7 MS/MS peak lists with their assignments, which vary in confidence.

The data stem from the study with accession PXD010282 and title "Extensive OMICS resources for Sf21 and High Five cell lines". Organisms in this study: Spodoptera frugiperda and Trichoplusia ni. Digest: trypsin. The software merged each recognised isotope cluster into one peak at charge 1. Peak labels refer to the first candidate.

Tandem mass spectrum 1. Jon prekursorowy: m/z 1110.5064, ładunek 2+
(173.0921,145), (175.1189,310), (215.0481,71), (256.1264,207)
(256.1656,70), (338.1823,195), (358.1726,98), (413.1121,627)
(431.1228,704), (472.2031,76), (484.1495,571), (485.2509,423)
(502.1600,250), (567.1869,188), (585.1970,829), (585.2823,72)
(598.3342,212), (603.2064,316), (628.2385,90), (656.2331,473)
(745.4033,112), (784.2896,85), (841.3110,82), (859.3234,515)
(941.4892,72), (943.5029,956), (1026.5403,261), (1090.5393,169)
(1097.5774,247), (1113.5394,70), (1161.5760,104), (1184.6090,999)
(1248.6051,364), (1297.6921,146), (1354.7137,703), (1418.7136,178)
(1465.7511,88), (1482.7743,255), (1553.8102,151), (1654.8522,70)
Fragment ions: 173.0921 (internal TA); 175.1189 (y1); 215.0481 (b2); 338.1823 (y2); 358.1726 (internal TAQG); 413.1121 (b4-H2O); 431.1228 (b4); 484.1495 (b5-H2O); 485.2509 (y3); 502.1600 (b5); 585.1970 (b6-H2O); 598.3342 (y4); 603.2064 (b6); 656.2331 (b7-H2O); 745.4033 (y5); 784.2896 (b8-H2O); 841.3110 (b9-H2O); 859.3234 (b9); 943.5029 (y7); 1026.5403 (y8-CH4SO); 1090.5393 (y8); 1097.5774 (y9-CH4SO); 1161.5760 (y9); 1184.6090 (y10-CH4SO); 1248.6051 (y10); 1297.6921 (y11-CH4SO); 1354.7137 (y12-CH4SO); 1418.7136 (y12); 1482.7743 (y13-CH4SO); 1553.8102 (y14-CH4SO); 1654.8522 (y15-CH4SO)
ID: C[Pyro-carbamidomethyl]ADTATAQGISAM[Oxidation]PTFIFYR (confidence 0.75)

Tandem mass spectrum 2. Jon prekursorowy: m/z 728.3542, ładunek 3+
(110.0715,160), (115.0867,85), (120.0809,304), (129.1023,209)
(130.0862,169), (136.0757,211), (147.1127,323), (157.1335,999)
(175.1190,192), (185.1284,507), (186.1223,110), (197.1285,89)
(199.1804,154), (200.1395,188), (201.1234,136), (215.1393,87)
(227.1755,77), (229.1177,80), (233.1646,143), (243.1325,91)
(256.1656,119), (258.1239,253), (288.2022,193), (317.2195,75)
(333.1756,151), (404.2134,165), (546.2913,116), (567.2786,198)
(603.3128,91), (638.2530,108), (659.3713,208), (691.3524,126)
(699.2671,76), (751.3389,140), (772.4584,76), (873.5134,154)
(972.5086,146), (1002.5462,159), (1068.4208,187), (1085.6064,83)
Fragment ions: 110.0715 (immonium H); 175.1190 (y1); 288.2022 (y2); 546.2913 (y4); 638.2530 (b5); 659.3713 (y5); 751.3389 (b6); 772.4584 (y6); 873.5134 (y7); 1002.5462 (y8); 1068.4208 (b9)
ID: HQQDELSN[Deamidated]DIETLLEEIR (confidence 0.90)
Modifications: deamidation on N8
Formula: C91H147N25O37
Protein match: Muscle-specific protein 300 kDa isoform X8 (LOC118265080, A0A9R0E9Z3)
Location: 7890-7907

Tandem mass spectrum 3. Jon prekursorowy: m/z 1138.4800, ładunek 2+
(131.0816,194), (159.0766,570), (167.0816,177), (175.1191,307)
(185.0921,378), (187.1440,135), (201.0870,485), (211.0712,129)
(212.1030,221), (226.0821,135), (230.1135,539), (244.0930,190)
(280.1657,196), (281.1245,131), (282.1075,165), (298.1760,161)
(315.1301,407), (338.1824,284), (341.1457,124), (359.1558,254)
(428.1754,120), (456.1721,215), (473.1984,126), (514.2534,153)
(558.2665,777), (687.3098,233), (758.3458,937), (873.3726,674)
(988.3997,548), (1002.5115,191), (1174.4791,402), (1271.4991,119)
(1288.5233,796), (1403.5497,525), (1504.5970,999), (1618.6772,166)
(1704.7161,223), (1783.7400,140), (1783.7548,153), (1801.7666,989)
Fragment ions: 131.0816 (a2); 159.0766 (b2); 167.0816 (internal PS-H2O); 175.1191 (y1); 185.0921 (internal PS); 201.0870 (internal AE); 212.1030 (b3-H2O); 226.0821 (internal EN-H2O); 230.1135 (b3); 244.0930 (internal EN); 280.1657 (internal PSL-H2O); 298.1760 (internal PSL); 315.1301 (internal AEN); 338.1824 (y2); 341.1457 (b4-H2O); 359.1558 (b4); 428.1754 (internal ENPS); 456.1721 (b5-NH3); 473.1984 (b5); 514.2534 (internal PSLTD); 558.2665 (y4); 687.3098 (y5); 758.3458 (y6); 873.3726 (y7); 988.3997 (y8); 1174.4791 (y9); 1271.4991 (y10-NH3); 1288.5233 (y10); 1403.5497 (y11); 1504.5970 (y12); 1704.7161 (y14); 1783.7548 (y15-H2O); 1801.7666 (y15)
ID: SAAENPSLTDNWDDAEGYYR isolated at M+2 (confidence 0.85)
Modifications: none
Formula: C97H136N26O38

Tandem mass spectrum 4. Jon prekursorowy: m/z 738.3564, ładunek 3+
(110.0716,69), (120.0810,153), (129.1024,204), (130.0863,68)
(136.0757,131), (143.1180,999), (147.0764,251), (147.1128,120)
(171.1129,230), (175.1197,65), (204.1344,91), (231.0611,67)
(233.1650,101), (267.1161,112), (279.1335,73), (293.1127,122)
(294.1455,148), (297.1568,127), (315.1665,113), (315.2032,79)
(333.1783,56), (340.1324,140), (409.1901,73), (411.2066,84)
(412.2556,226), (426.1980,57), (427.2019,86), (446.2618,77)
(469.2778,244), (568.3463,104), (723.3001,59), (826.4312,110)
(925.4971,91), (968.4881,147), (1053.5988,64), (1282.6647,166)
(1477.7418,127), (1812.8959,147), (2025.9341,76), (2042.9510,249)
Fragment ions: 129.1024 (y1-H2O); 130.0863 (y1-NH3); 143.1180 (a2); 147.1128 (y1); 171.1129 (b2); 231.0611 (internal N[Deamidated]D); 315.2032 (y3); 412.2556 (y4); 469.2778 (y5); 568.3463 (y6); 826.4312 (y8); 925.4971 (y9); 1053.5988 (y10); 1282.6647 (y12); 1812.8959 (y17); 2025.9341 (y19-NH3); 2042.9510 (y19)
ID: AVN[Deamidated]DSSEQVNDKVEEVGPPAK (confidence 0.75); else AVNDSSEQ[Deamidated]VNDKVEEVGPPAK (confidence 0.15)

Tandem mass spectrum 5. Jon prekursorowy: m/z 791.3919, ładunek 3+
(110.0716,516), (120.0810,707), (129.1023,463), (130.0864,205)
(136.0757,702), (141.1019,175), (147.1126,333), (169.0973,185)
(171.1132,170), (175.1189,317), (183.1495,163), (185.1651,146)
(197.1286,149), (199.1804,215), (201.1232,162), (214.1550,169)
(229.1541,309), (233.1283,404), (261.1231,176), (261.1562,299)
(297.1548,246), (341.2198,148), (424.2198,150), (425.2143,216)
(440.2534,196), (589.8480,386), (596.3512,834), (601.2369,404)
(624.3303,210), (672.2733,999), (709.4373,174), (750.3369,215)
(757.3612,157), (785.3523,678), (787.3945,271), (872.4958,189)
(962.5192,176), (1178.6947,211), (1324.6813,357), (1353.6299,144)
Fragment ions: 110.0716 (immonium H); 129.1023 (y1-H2O); 130.0864 (y1-NH3); 136.0757 (immonium Y); 141.1019 (internal PA-CO); 147.1126 (y1); 169.0973 (internal PA); 201.1232 (internal SL); 233.1283 (internal PY-CO); 261.1231 (internal PY); 261.1562 (y2); 297.1548 (internal PAQ); 424.2198 (y3); 425.2143 (internal PAQQ); 601.2369 (b5); 624.3303 (y5); 672.2733 (b6); 757.3612 (a7); 785.3523 (b7); 787.3945 (y6); 1324.6813 (y11)
ID: HDAYNALPYPAQQLYSLYNK isolated at M+3 (confidence 0.90)
Modifications: none
Formula: C110H157N27O32

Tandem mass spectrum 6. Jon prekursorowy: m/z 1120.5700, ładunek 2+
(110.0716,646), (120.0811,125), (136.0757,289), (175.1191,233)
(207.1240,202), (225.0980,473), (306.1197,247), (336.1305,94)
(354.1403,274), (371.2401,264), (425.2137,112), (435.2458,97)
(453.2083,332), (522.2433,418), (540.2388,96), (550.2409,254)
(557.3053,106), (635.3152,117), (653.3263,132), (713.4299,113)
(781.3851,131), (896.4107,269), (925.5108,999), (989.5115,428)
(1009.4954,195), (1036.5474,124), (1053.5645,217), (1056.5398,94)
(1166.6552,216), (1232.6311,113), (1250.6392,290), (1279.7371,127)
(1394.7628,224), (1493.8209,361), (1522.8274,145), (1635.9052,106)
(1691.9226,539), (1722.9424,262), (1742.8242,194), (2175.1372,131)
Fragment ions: 110.0716 (immonium H); 175.1191 (y1); 225.0980 (b2); 336.1305 (b3-H2O); 354.1403 (b3); 371.2401 (y3-CH4SO); 425.2137 (a4); 453.2083 (b4); 540.2388 (b5); 557.3053 (y5-CH4SO); 635.3152 (b6-H2O); 653.3263 (b6); 781.3851 (b7); 896.4107 (b8); 925.5108 (y9-CH4SO); 989.5115 (y9); 1009.4954 (b9); 1053.5645 (y10-CH4SO); 1166.6552 (y11-CH4SO); 1232.6311 (b11-H2O); 1250.6392 (b11); 1279.7371 (y12-CH4SO); 1394.7628 (y13-CH4SO); 1522.8274 (y14-CH4SO); 1635.9052 (y15-CH4SO); 1722.9424 (y16-CH4SO)
ID: HSEVSLQDLLQPGTLADLM[Oxidation]R isolated at M+1 (confidence 0.98)
Modifications: oxidation on M19
Formula: C95H159N27O33S

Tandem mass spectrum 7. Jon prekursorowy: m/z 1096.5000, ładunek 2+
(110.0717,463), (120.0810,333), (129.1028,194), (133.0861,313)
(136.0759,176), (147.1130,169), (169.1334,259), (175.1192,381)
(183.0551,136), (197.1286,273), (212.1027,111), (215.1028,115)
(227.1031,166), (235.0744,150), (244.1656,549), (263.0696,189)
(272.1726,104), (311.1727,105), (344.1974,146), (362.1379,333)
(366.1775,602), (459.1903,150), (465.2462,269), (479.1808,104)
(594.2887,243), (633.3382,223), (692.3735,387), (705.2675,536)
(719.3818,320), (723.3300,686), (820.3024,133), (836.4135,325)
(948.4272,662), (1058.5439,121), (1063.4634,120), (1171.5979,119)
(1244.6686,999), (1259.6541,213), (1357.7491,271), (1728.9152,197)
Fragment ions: 120.0810 (immonium F); 129.1028 (y1-H2O); 136.0759 (immonium Y); 147.1130 (y1); 215.1028 (b2); 244.1656 (y2); 344.1974 (internal PVF); 362.1379 (b3); 459.1903 (b4); 479.1808 (internal FTDD); 705.2675 (internal PEFTDD); 948.4272 (y8); 1063.4634 (y9)
ID: VDM[Oxidation]PVFFYIDPEFTDDPK isolated at M+1 (confidence 0.80)